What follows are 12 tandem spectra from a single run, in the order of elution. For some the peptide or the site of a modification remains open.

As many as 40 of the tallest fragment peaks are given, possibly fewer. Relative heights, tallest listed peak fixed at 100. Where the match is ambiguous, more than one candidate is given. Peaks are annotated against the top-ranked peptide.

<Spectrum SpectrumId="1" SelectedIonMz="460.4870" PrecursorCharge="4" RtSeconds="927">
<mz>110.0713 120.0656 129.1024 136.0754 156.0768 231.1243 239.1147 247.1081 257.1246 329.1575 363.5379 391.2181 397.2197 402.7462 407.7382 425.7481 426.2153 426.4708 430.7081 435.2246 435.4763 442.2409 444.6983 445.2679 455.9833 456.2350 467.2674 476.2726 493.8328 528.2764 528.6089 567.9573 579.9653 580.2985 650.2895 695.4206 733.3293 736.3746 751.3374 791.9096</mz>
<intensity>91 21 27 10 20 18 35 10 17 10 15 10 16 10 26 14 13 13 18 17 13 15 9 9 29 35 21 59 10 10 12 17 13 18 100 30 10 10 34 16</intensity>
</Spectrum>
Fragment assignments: {"120.0656": "y1", "257.1246": "y2", "476.2726": "y8 2+", "363.5379": "y9 3+", "397.2197": "y10 3+", "650.2895": "b5", "751.3374": "b6", "444.6983": "b7 2+", "329.1575": "b8 3+", "791.9096": "b13 2+", "528.2764": "b13 3+", "239.1147": "y2-H2O", "467.2674": "y8-H2O 2+", "733.3293": "b6-H2O", "455.9833": "p-H2O 4+", "456.2350": "p-NH3 4+", "695.4206": "int. PERLAK", "110.0713": "immonium H", "136.0754": "immonium Y", "528.6089": "b13 3+ isotope"}
Top hit: SRYQDTHPERLAKHT 0.90
Error: +0.3 ppm
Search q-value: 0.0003
Measured neutral mass: 1837.919 Da
Stretches of unproven order: S1-D5, E9-K13

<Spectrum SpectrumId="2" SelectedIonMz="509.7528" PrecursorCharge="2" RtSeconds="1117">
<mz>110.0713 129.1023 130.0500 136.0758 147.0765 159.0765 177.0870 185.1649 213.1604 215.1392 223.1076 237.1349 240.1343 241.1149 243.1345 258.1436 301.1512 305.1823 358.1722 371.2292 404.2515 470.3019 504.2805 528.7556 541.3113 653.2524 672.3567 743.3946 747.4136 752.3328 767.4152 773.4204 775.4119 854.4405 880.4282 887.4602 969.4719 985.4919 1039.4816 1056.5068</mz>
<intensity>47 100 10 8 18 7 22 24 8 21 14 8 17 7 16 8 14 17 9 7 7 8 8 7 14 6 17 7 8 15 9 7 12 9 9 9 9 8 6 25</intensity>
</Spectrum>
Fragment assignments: {"147.0765": "y1", "301.1512": "y3", "358.1722": "y4", "773.4204": "y8", "887.4602": "y9", "130.0500": "y1-NH3"}
Top hit: MNKSLSGPGQ 0.90
Error: -0.3 ppm
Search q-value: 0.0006
Measured neutral mass: 1017.491 Da
Stretches of unproven order: K3-S6, P8-G9
Likely interfering peptide: KELVSDANQHVKSA/3 at m/z 509.27, with y2 177.0870, b2 258.1436, y3 305.1823, b3 371.2292, y4 404.2515, y5 541.3113, b6 672.3567, b7 743.3946, y9 969.4719, b9 985.4919, y10 1056.5068

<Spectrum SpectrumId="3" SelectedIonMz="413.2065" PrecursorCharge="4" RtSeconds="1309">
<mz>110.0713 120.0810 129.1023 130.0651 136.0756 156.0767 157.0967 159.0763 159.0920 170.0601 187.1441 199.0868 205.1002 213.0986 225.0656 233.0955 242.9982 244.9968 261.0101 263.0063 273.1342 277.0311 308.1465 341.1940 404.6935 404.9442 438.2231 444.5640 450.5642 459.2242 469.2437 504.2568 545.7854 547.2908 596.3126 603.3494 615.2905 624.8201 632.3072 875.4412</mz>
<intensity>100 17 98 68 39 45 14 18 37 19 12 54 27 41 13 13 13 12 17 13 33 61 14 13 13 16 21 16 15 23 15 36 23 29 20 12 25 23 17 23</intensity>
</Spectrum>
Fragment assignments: {"156.0767": "y1", "213.0986": "y2", "341.1940": "y3", "504.2568": "y4", "875.4412": "y8", "438.2231": "y8 2+", "545.7854": "y10 2+", "596.3126": "y11 2+", "624.8201": "y12 2+", "450.5642": "y13 3+", "615.2905": "y5-NH3", "308.1465": "y5-NH3 2+", "273.1342": "a2", "129.1023": "int. GV-CO", "157.0967": "int. GV", "159.0763": "int. TG", "110.0713": "immonium H", "136.0756": "immonium Y", "159.0920": "immonium W"}
Top hit: NWTGTSKSGVQYKGH 0.99
Error: +0.7 ppm
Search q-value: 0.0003
Measured neutral mass: 1648.797 Da
Stretches of unproven order: N1-W2, S6-K7, S8-Q11

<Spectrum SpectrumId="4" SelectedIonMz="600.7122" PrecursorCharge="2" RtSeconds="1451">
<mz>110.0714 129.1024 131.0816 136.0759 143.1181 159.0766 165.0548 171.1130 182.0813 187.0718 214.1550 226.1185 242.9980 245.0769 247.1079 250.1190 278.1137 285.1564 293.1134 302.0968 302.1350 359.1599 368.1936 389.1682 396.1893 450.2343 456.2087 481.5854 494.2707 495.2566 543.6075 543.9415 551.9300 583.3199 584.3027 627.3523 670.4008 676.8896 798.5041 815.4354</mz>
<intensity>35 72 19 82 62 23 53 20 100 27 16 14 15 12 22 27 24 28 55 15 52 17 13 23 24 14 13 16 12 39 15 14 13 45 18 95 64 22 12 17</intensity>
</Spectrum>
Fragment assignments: {"182.0813": "y1", "159.0766": "b2", "293.1134": "y2-H2O", "131.0816": "a2", "302.0968": "int. DGE", "136.0759": "immonium Y"}
Top hit: SADGEDEGEEY 0.60
Measured neutral mass: 1199.410 Da

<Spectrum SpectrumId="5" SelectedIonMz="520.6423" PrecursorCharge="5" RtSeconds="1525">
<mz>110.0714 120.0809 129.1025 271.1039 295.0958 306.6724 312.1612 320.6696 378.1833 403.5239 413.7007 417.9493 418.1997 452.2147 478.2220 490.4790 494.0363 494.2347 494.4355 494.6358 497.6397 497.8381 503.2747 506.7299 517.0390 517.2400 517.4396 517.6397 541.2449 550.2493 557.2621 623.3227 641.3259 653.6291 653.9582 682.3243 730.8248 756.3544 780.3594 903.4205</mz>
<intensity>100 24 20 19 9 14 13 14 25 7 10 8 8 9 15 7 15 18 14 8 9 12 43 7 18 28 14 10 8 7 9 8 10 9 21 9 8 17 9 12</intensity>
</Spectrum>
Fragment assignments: {"271.1039": "y2", "641.3259": "y5", "756.3544": "y6", "903.4205": "y7", "452.2147": "y7 2+", "682.3243": "y11 2+", "653.9582": "y17 3+", "503.2747": "b5", "320.6696": "b6 2+", "378.1833": "b7 2+", "413.7007": "b8 2+", "478.2220": "b9 2+", "506.7299": "b10 2+", "550.2493": "b11 2+", "730.8248": "b14 2+", "780.3594": "b15 2+", "653.6291": "b18 3+", "541.2449": "b11-H2O 2+", "517.0390": "p-H2O 5+", "517.2400": "p-NH3 5+", "110.0714": "immonium H", "120.0809": "immonium F", "517.4396": "p-NH3 5+ isotope", "517.6397": "p-NH3 5+ 2nd isotope"}
Top hit: RFAAGHDAEGSHSHVHFDEKLHD 0.99
Error: +0.1 ppm
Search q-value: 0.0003
Measured neutral mass: 2598.175 Da
Stretches of unproven order: R1-G5, S13-H14, E19-L21, H22-D23

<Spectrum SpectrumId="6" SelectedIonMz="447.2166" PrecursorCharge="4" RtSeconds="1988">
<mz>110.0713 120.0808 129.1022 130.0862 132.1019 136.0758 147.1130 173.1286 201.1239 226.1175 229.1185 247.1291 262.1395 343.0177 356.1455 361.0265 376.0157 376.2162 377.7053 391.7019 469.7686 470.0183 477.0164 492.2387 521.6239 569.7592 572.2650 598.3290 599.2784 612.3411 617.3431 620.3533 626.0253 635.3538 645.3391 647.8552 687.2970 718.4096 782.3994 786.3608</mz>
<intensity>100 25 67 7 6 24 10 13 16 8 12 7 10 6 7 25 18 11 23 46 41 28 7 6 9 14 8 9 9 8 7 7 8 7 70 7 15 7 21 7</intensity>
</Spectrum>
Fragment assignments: {"147.1130": "y1", "262.1395": "y2", "572.2650": "y4", "687.2970": "y5", "786.3608": "y6", "569.7592": "y10 2+", "129.1022": "y1-H2O", "130.0862": "y1-NH3", "226.1175": "b2-H2O", "356.1455": "b3-NH3", "492.2387": "b9-NH3 2+", "599.2784": "b11-NH3 2+", "110.0713": "immonium H", "120.0808": "immonium F", "136.0758": "immonium Y"}
Top hit: KDEFKSGAHVDFYDK 0.90
Error: +0.2 ppm
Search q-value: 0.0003
Measured neutral mass: 1784.837 Da
Stretches of unproven order: K1-K5, S6-H9, F12-Y13

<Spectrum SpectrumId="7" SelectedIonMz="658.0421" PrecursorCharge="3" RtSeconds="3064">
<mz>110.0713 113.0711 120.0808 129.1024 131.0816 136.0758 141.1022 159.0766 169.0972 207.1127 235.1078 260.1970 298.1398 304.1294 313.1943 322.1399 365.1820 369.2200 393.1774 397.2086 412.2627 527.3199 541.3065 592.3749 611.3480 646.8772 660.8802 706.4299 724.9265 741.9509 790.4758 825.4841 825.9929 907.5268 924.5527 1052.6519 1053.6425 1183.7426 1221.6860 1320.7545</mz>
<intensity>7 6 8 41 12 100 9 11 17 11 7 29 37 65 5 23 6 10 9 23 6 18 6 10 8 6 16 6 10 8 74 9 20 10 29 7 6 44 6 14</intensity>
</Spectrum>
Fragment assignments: {"260.1970": "y2", "1183.7426": "y11", "592.3749": "y11 2+", "706.4299": "y13 2+", "741.9509": "y14 2+", "790.4758": "y15 2+", "825.9929": "y16 2+", "907.5268": "y17 2+", "159.0766": "b2", "322.1399": "b3", "393.1774": "b4", "304.1294": "b3-H2O", "131.0816": "a2", "365.1820": "a4", "141.1022": "int. AP-CO", "169.0972": "int. AP", "207.1127": "int. YA-CO", "235.1078": "int. YA", "298.1398": "int. PAE", "397.2086": "int. PAEV", "136.0758": "immonium Y"}
Top hit: GTYAPAEVPKSKALEAVKL 0.90
Error: +0.2 ppm
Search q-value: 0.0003
Measured neutral mass: 1971.104 Da
Stretches of unproven order: G1-T2, E7-V8, P9-V17, K18-L19

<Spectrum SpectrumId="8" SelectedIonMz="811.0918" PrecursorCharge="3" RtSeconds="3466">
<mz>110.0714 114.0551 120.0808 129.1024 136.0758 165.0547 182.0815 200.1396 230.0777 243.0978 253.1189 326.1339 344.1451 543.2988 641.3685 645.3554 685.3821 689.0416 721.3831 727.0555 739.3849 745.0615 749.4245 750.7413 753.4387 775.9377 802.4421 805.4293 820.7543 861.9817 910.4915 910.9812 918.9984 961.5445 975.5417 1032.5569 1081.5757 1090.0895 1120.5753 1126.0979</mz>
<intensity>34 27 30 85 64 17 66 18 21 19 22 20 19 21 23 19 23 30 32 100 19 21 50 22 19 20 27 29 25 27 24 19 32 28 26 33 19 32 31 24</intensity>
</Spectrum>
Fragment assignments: {"182.0815": "y1", "253.1189": "y2", "114.0551": "b1", "243.0978": "b2", "344.1451": "b3", "685.3821": "b12 2+", "749.4245": "b13 2+", "861.9817": "b15 2+", "918.9984": "b16 2+", "975.5417": "b17 2+", "1032.5569": "b18 2+", "1090.0895": "b19 2+", "326.1339": "b3-H2O", "910.4915": "b16-NH3 2+", "1081.5757": "b19-NH3 2+", "230.0777": "int. ND", "136.0758": "immonium Y"}
Top hit: (+42.01)-AETVADTRRLITKPQNLNDAY 0.99
Error: +1.3 ppm
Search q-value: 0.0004
Measured neutral mass: 2430.254 Da
Stretches of unproven order: V4-T12, P14-Q15

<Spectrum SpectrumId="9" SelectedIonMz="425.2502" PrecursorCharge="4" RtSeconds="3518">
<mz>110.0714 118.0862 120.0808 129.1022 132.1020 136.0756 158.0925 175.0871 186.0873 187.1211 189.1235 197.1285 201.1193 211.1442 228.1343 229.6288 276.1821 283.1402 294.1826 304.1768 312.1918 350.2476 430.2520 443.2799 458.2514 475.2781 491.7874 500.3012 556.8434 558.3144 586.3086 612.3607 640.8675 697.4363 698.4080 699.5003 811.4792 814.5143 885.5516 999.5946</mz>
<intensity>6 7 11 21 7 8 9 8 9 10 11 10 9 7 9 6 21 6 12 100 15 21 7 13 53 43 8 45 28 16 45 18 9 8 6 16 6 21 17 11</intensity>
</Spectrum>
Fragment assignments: {"118.0862": "y1", "189.1235": "y2", "350.2476": "y6 2+", "814.5143": "y7", "885.5516": "y8", "443.2799": "y8 2+", "999.5946": "y9", "500.3012": "y9 2+", "556.8434": "y10 2+", "304.1768": "b2", "201.1193": "b3 2+", "458.2514": "b4", "229.6288": "b4 2+", "586.3086": "b5", "491.7874": "y9-NH3 2+", "612.3607": "y11-NH3 2+", "640.8675": "y12-NH3 2+", "276.1821": "a2", "558.3144": "a5", "158.0925": "int. GQ-CO", "186.0873": "int. GQ", "228.1343": "int. LN", "283.1402": "int. PGQ", "120.0808": "immonium F"}
Top hit: RFPGQLNADLRKLAV 0.99
Error: -1.2 ppm
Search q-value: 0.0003
Measured neutral mass: 1696.972 Da
Stretches of unproven order: R1-F2, L10-L13

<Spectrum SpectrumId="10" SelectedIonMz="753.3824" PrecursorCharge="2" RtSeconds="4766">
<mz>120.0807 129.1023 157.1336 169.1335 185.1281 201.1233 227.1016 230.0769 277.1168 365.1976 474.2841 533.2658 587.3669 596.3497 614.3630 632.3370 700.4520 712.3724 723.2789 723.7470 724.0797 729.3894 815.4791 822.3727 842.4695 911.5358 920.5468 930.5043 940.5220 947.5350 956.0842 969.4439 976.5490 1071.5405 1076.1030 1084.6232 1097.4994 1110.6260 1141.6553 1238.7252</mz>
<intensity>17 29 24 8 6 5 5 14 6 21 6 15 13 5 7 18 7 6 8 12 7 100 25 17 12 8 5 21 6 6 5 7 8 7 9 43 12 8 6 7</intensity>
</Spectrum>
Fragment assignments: {"230.0769": "b2", "120.0807": "immonium F"}
Top hit: DNAGFDATNILNKL 0.60
Measured neutral mass: 1504.750 Da

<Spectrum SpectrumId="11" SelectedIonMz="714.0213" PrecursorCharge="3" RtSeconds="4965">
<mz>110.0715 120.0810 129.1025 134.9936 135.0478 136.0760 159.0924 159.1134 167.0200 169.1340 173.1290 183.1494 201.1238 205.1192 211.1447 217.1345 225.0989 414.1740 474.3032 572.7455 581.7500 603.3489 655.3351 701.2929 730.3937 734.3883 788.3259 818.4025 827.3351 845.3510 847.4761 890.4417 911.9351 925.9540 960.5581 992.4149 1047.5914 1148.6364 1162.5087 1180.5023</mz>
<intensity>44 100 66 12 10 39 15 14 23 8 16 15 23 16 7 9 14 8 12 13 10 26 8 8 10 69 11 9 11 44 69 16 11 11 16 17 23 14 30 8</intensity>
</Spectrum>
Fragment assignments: {"205.1192": "y2", "474.3032": "y4", "603.3489": "y5", "734.3883": "y6", "847.4761": "y7", "960.5581": "y8", "1047.5914": "y9", "1148.6364": "y10", "225.0989": "b2", "701.2929": "b8", "788.3259": "b9", "845.3510": "b10", "992.4149": "b11", "1180.5023": "b13", "911.9351": "b18 2+", "827.3351": "b10-H2O", "414.1740": "b10-H2O 2+", "1162.5087": "b13-H2O", "581.7500": "b13-H2O 2+", "173.1290": "int. SL-CO", "201.1238": "int. SL", "110.0715": "immonium H", "120.0810": "immonium F"}
Top hit: HSFGGGTGSGFTSLLMERLSV 0.99
Error: +0.1 ppm
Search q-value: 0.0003
Measured neutral mass: 2139.042 Da
Stretches of unproven order: H1-S2, F3-G8, S20-V21

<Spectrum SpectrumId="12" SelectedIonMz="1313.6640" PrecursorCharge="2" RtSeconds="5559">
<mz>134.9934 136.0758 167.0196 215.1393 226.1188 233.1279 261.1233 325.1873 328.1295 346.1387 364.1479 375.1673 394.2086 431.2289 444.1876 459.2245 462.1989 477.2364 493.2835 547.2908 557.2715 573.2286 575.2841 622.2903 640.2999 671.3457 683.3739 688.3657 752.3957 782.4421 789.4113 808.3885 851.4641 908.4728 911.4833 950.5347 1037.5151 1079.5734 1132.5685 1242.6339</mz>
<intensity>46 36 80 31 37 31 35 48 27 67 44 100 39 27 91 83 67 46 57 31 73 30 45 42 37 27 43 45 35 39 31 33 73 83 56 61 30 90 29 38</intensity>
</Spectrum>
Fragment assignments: {"908.4728": "y8", "1037.5151": "y9", "364.1479": "b3", "477.2364": "b4", "640.2999": "b5", "808.3885": "b7", "1132.5685": "b10", "346.1387": "b3-H2O", "459.2245": "b4-H2O", "622.2903": "b5-H2O", "325.1873": "int. PQV", "375.1673": "int. PYN", "394.2086": "int. PAPQ", "462.1989": "int. PYNS", "575.2841": "int. PYNSI", "688.3657": "int. PYNSIL", "136.0758": "immonium Y"}
Top hit: EFSIYPAPQVSTAVVEPYNSILTT 0.90
Error: -3.0 ppm
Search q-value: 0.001
Measured neutral mass: 2625.313 Da
Stretches of unproven order: E1-S3, P6-A7, P8-V10, S11-V15, P17-T24

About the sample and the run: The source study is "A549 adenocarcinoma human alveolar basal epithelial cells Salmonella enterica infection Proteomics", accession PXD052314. Species in the dataset: Escherichia coli and Homo sapiens. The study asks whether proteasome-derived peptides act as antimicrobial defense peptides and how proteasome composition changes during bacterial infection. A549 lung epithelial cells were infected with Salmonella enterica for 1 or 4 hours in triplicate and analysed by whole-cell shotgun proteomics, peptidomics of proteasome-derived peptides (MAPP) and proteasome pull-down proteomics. Recorded for this sample: strain: A549; material: cells. No protease digestion was performed before the peptides were measured. Instrument: Orbitrap Exploris 480 (fragmentation by HCD).